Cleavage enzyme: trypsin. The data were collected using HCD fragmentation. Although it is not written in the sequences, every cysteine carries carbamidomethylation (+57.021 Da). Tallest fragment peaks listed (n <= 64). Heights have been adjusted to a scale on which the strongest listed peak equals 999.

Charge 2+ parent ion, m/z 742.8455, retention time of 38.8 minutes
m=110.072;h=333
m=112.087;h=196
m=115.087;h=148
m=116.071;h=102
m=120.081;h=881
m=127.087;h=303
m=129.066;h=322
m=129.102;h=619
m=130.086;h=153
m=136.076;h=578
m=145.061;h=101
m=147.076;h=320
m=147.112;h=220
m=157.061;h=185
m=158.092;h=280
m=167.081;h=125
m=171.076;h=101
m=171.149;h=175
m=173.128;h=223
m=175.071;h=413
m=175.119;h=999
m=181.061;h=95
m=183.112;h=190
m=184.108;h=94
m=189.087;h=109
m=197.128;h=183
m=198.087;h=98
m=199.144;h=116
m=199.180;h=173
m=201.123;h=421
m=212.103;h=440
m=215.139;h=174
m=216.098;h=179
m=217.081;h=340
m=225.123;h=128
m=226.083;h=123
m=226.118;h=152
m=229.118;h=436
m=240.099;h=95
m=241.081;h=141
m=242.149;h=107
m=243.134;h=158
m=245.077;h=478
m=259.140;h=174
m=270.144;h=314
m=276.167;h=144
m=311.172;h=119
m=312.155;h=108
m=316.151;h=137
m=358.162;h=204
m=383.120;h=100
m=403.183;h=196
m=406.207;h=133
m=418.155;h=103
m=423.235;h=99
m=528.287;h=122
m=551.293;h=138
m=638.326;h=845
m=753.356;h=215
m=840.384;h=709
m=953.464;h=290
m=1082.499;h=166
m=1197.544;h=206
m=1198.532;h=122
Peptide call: SSLDEISDSGAFTR
Probability: 99%
Modifications: none
Chemical formula: C61H97N17O26
Precursor mass error: -1.8 ppm
Cleavages seen: 11 of 13
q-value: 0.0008
Fragment ions:
y1	175.119
y2	276.167
y3	423.235
y5	551.293
y6	638.326
y7	753.356
y8	840.384
y9	953.464
y11	1197.544
b2	175.071
b4	403.183
y1-NH3	158.092
y2-NH3	259.140
y3-NH3	406.207
b2-H2O	157.061
b3-H2O	270.144
a2	147.076
int GA	129.066
int SG	145.061
int SL-CO	173.128
int SL-H2O	183.112
int SGA-H2O	198.087
int SL	201.123
int EI-CO	215.139
int SGA	216.098
int DE-CO	217.081
int EI-H2O	225.123
int LD	229.118
int EI	243.134
int DE	245.077
int SLD	316.151
int LDE	358.162
immonium R-NH3	112.087
immonium F	120.081